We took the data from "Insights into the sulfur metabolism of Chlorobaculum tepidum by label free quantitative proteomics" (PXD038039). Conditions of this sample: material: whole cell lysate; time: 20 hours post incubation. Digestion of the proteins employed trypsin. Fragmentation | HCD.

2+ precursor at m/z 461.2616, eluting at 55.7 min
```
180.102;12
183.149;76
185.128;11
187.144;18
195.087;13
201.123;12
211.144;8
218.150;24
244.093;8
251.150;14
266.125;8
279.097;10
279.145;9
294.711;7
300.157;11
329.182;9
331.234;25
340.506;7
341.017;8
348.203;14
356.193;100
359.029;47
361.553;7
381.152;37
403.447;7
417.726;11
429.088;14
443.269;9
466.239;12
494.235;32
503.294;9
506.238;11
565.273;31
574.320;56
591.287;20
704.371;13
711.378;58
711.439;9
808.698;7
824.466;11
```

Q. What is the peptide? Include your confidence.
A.
  PIHGADLAK (99%)

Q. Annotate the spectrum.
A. 183.149 is a2, 185.128 is LA internal, 195.087 is HG internal, 201.123 is y2-NH3, 211.144 is b2, 218.150 is y2, 244.093 is GAD internal, 251.150 is IH internal, 266.125 is HGA internal, 300.157 is ADL internal, 331.234 is y3, 348.203 is b3, 356.193 is y7 2+, 381.152 is HGAD internal, 574.320 is y6, 591.287 is b6, 704.371 is b7, 711.378 is y7, 824.466 is y8